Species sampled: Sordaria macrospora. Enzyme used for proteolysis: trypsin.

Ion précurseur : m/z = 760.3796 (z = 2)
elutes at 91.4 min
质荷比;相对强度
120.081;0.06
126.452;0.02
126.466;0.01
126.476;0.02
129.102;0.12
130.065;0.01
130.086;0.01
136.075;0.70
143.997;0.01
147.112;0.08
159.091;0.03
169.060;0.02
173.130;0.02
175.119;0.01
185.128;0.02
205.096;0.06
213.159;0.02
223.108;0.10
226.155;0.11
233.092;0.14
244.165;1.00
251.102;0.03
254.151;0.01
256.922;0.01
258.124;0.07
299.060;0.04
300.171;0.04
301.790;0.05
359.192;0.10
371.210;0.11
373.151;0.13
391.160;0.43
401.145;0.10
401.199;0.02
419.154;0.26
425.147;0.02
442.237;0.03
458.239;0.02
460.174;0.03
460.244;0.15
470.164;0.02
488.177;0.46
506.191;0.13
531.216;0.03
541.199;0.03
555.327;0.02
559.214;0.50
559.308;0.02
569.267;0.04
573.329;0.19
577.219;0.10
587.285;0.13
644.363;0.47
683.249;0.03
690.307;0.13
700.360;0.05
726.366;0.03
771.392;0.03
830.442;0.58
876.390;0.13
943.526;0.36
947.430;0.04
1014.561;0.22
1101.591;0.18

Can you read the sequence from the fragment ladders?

A precursor at m/z 760.3796 with charge 2+ means a neutral mass of 1518.745 Da.

The y ladder begins at 19.018 (water plus a proton) and is read from the C-terminus:
y1 147.112: +128.094 = K
y2 244.165: +97.053 = P
y3 359.192: +115.027 = D
y4 460.244: +101.052 = T
y5 573.329: +113.085 = L/I
y6 644.363: +71.034 = A
y7 830.442: +186.079 = W
y8 943.526: +113.084 = L/I
y9 1014.561: +71.035 = A
y10 1101.591: +87.030 = S
Step from the last y ion to MH+: 418.16 = an open gap

Start at 1.007 (a proton) and follow the b series from the N-terminus:
b(n) 169.060: +168.053 = an open gap
b(n) 419.154: +250.094 = a mass that would fit S + Y
b(n) 506.191: +87.037 = S
b(n) 577.219: +71.028 = A
b(n) 690.307: +113.088 = L/I
b(n) 876.390: +186.083 = W
b(n) 947.430: +71.040 = A

Putting the steps together: <gap 168.053><gap 250.094>SALWALTDPK. This is not a full sequence. I and L are not distinguished.

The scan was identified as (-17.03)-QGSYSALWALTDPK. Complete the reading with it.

(-17.03)-QG accounts for the 168.053 gap (calc. 168.053).
SY accounts for the 250.094 gap (calc. 250.095).
The whole peptide comes to 1518.735 Da, against 1518.745 measured.

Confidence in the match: good
Ions assigned: y2 (244.17), immonium Y (136.08), y7 (830.44), b6-H2O (559.21), y6 (644.36), b5-H2O (488.18), a4 (391.16), y8 (943.53), b4 (419.15), y9 (1014.56), y5 (573.33), y10 (1101.59), y4 (460.24), int(SY-H2O) (233.09), b5 (506.19), b7 (690.31), b8 (876.39), y1-H2O (129.10), int(ALW) (371.21), y2-H2O (226.16), int(SY-CO) (223.11), y3 (359.19), b6 (577.22), b4-H2O (401.15), y1 (147.11), int(WA) (258.12), b9 (947.43), int(LW) (300.17), int(SY) (251.10), immonium W (159.09), y4-H2O (442.24), b2 (169.06), int(SALW) (458.24), int(AL) (185.13), y1-NH3 (130.09)